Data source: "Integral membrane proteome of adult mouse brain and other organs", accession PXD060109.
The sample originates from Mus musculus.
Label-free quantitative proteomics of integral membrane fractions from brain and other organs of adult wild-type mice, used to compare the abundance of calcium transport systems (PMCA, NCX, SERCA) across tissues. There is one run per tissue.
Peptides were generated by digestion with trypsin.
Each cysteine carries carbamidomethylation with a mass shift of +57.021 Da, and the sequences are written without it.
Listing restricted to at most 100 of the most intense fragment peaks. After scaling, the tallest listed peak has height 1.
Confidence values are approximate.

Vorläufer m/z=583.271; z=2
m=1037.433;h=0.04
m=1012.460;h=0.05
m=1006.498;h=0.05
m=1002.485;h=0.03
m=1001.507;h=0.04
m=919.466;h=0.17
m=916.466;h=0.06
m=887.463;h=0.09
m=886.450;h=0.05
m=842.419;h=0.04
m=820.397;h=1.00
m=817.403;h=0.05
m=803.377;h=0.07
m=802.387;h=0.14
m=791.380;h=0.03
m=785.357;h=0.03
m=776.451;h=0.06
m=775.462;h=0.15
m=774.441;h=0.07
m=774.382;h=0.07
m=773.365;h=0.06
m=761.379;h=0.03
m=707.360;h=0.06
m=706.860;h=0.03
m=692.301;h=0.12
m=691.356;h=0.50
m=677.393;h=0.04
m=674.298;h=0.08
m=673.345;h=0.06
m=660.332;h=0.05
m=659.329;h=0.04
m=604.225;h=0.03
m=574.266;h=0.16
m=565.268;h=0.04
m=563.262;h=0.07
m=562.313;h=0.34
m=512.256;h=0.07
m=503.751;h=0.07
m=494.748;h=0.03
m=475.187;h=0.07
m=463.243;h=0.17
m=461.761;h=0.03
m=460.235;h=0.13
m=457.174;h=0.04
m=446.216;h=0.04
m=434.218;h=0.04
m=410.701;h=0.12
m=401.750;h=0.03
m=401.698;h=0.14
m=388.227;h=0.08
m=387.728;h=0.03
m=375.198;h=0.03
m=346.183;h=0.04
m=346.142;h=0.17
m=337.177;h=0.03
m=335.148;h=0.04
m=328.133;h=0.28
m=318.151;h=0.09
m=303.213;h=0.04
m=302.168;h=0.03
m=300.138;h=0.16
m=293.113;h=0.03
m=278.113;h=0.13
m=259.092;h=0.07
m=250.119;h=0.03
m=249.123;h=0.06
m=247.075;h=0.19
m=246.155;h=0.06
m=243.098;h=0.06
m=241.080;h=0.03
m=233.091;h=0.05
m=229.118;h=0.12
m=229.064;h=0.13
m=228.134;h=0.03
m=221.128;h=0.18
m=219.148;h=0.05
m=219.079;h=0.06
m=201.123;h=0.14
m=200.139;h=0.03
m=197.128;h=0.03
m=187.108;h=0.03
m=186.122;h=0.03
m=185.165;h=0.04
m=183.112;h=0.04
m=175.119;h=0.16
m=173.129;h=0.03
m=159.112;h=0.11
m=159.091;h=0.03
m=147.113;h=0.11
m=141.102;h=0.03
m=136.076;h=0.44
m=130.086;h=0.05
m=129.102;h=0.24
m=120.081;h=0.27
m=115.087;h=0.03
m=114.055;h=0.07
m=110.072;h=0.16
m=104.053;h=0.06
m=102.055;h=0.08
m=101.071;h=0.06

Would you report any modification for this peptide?
Yes, record formylation on the N-terminus.

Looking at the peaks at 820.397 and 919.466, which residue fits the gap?
Spacing 99.069 -> valine (V), residue mass 99.068.

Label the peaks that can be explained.
- y1 +K, 147.113
- y2 +R, 303.213
- y3 +C, 463.243
- y4 +V, 562.313
- y5 +E, 691.356
- y5 2+, 346.183
- y6 +E, 820.397
- y6 2+, 410.701
- y7 +V, 919.466
- y7 2+, 460.235
- y8 +S, 1006.498
- y8 2+, 503.751
- b2 +(fo)-MS, 247.075
- b3 +V, 346.142
- b4 +E, 475.187
- b5 +E, 604.225
- y1-H2O, 129.102
- y1-NH3, 130.086
- y3-NH3, 446.216
- y5-H2O, 673.345
- y5-H2O 2+, 337.177
- y6-H2O, 802.387
- y6-NH3, 803.377
- y6-H2O 2+, 401.698
- y8-H2O 2+, 494.748
- b2-H2O, 229.064
- b3-H2O, 328.133
- b4-H2O, 457.174
- a2, 219.079
- a3, 318.151
- precursor-H2O 2+, 574.266
- internal-SV-CO, 159.112
- internal-SV, 187.108
- internal-VE-CO, 201.123
- internal-VE, 229.118
- internal-EE-H2O, 241.080
- internal-EE, 259.092
- imm E, 102.055
- imm M, 104.053

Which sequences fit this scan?
(fo)-MSVEEVCRK
Match confidence: good

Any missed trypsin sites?
1 missed, following R8.